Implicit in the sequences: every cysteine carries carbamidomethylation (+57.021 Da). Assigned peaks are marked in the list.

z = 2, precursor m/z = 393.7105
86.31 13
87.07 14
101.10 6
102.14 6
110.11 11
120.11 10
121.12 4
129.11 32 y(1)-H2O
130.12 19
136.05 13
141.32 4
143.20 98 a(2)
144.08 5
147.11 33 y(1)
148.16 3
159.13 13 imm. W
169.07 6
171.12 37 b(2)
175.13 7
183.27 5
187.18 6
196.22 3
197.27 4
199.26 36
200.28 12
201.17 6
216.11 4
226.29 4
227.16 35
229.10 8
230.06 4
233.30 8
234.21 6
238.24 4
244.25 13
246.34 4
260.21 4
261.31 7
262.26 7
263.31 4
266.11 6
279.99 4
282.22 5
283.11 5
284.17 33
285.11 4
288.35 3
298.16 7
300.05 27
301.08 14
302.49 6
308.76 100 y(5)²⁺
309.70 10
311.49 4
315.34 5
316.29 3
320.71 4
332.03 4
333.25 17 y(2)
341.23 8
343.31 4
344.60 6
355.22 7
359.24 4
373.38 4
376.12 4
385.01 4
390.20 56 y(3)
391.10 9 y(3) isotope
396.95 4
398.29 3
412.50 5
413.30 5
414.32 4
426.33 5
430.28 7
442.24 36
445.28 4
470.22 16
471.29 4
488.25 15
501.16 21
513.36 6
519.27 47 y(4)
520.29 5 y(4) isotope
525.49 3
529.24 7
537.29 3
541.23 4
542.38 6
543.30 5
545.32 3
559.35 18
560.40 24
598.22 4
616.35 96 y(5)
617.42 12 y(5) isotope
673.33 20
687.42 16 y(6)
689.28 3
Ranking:
  VAPEGWK | confident
Modified residues: none
Molecular formula: C37H55N9O10
Calculated mass: 785.4072 Da
Precursor mass error: -0.9 ppm
Matched intensity: 44%
Backbone bonds with an ion: 6 of 6
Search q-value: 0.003
Source protein: Tyrosine-protein phosphatase non-receptor type 13 (PTPN13, Q12923)
Location: 635-641
Precursor neutral mass: 785.406 Da
Order not fixed by the main ion series: none

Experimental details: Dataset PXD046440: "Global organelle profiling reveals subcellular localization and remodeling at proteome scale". The study covers Homo sapiens and Human coronavirus OC43. Recorded for this sample: strain: HEK293; material: cells. The digesting enzyme was trypsin. Acquisition details: instrument Orbitrap Fusion Lumos, fragmentation HCD. Low-resolution MS/MS; allow 0.5 m/z on fragment masses.